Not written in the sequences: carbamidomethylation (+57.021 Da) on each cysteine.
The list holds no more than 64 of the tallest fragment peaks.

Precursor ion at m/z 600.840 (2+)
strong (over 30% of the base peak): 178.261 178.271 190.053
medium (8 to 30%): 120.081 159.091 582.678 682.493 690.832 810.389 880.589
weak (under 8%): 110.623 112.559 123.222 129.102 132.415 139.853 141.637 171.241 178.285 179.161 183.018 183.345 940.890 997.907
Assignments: {"682.49": "y6", "880.59": "y8 +PT", "190.05": "b1 +[+42.0106]-M[+15.9949]", "129.10": "y1-H2O", "810.39": "b7-H2O"}
Match: [+42.0106]-M[+15.9949]MPTPVILLK, more likely than not, 80%; or [+42.0106]-MM[+15.9949]PTPVILLK, less likely, 10%
Measured neutral mass: 1199.665 Da

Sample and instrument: Sample details: organism: Papio (baboon). The proteins were cleaved with trypsin. MS instrument: Orbitrap Fusion Lumos | fragmentation: HCD.